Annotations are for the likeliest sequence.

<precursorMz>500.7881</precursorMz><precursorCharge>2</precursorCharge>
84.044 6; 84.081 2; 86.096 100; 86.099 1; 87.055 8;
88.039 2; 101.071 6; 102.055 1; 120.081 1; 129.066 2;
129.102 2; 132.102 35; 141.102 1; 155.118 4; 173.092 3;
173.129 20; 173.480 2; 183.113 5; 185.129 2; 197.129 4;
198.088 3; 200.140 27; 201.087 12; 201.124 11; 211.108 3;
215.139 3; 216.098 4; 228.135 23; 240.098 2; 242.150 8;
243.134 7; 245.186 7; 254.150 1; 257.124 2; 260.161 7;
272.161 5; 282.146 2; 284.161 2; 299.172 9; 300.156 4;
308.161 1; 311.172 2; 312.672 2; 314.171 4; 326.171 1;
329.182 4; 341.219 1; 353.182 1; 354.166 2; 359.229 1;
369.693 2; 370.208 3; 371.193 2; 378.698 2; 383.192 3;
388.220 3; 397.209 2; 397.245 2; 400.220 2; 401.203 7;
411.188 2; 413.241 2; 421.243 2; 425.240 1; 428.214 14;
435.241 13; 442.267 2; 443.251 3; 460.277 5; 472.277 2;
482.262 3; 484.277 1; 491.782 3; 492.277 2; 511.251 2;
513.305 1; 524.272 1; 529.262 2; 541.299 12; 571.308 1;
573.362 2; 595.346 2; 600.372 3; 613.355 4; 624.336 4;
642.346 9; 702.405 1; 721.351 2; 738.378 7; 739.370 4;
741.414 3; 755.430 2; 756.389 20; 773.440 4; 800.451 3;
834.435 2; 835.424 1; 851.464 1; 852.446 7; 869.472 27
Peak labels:
- y1, 132.102
- y2, 245.186
- y3, 359.229
- y4, 460.277
- y5, 573.362
- y6, 702.405
- y7, 773.440
- b2, 228.135
- b3, 299.172
- b4, 428.214
- b5, 541.299
- b6, 642.346
- b7, 756.389
- b8, 869.472
- y3-18, 341.219
- y4-18, 442.267
- y4-17, 443.251
- y7-18, 755.430
- b2-17, 211.108
- b3-17, 282.146
- b4-17, 411.188
- b5-17, 524.272
- b6-18, 624.336
- b7-18, 738.378
- b7-17, 739.370
- b8-18, 851.464
- b8-17, 852.446
- a1, 87.055
- a2, 200.140
- a4, 400.220
- a5, 513.305
- precursor-18(2+), 491.782
- precursor-17(2+), 492.277
- int(AE-28), 173.092
- int(LA), 185.129
- int(IT-18), 197.129
- int(TN-18), 198.088
- int(AE), 201.087
- int(IT), 215.139
- int(TN), 216.098
- int(EI), 243.134
- int(ITN-18), 311.172
- int(LAE), 314.171
- int(ITN), 329.182
- immonium E-18, 84.044
- immonium L/I, 86.096
- immonium E, 102.055
Candidate peptides:
1. NLAEITNLL, 99%
Modifications: none; Precursor mass error: +1.6 ppm; Share of listed intensity explained: 70%; Backbone bonds with an ion: 7 of 8; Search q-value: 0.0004; Source protein: RIB43A-like with coiled-coils protein 2 (RIBC2, Q9H4K1); Location: 244-252; Observed mass: 999.562 Da

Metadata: organism=Homo sapiens. Digestion protocol: none (no protease). Spectra were recorded on Orbitrap Fusion using HCD fragmentation.